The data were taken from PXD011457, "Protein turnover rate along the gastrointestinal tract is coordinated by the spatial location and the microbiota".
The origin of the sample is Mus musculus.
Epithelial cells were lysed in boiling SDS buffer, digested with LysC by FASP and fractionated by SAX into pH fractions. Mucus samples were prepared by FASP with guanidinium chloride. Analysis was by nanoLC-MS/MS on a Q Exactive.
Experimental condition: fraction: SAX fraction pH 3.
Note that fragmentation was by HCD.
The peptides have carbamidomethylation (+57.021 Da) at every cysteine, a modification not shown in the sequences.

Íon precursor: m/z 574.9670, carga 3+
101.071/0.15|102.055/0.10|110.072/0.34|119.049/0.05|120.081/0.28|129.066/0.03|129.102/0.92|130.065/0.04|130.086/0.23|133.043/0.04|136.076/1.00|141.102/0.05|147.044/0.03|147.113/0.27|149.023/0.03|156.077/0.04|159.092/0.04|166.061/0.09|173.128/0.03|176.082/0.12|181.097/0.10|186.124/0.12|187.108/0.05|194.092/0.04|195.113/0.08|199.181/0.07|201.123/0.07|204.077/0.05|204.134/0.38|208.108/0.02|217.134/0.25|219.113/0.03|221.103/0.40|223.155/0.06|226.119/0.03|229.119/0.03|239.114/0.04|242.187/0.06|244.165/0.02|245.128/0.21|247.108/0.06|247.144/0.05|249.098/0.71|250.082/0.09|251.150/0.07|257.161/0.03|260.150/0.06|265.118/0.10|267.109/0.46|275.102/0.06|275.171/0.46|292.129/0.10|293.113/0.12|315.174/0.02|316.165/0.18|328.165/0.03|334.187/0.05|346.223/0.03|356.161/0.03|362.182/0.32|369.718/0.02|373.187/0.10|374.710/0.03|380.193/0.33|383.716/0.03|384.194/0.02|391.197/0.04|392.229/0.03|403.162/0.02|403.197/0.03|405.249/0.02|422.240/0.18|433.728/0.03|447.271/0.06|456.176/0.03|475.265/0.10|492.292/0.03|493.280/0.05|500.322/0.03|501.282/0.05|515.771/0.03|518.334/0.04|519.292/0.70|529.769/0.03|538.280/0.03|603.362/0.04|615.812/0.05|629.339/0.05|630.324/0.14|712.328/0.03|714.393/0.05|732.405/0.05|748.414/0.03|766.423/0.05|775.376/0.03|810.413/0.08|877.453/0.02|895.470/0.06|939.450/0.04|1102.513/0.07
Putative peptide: EHLLKYEYQPFAGK, firm
Mods: none
Theoretical neutral mass: 1721.8777 Da
Intensity explained: 79%
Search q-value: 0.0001
Species: Mus musculus
Observed mass: 1721.879 Da
Marked peaks: 136.076 = imm(Y) | 129.102 = y1-H2O | 249.098 = b2-H2O | 519.292 = y5 | 275.171 = y3 | 267.109 = b2 | 204.134 = y2 | 110.072 = imm(H) | 380.193 = b3 | 362.182 = b3-H2O | 120.081 = imm(F) | 147.113 = y1 | 217.134 = internal-PF-CO | 130.086 = y1-NH3 | 245.128 = internal-PF | 316.165 = internal-PFA | 422.240 = y4 | 101.071 = imm(Q) | 630.324 = y6-NH3 | 293.113 = internal-YE | 186.124 = y2-H2O | 265.118 = internal-YE-CO | 475.265 = b4-H2O | 102.055 = a1 | 373.187 = internal-QPF | 292.129 = internal-YQ | 810.413 = y7 | 1102.513 = y9 | 251.150 = internal-HL | 895.470 = b7-H2O | 275.102 = internal-YE-H2O | 242.187 = internal-LK | 223.155 = internal-HL-CO | 260.150 = y5++ | 493.280 = b4 | 766.423 = b6-H2O | 247.144 = b4++ | 615.812 = y10++ | 187.108 = y2-NH3 | 239.114 = a2 | 939.450 = y8 | 603.362 = b5-H2O | 518.334 = internal-LLKY | 529.769 = b8-H2O++ | 456.176 = internal-YEY | 383.716 = b6-H2O++ | 129.066 = internal-AG | 257.161 = y3-H2O | 219.113 = internal-FA | 226.119 = internal-QP | 405.249 = internal-LKY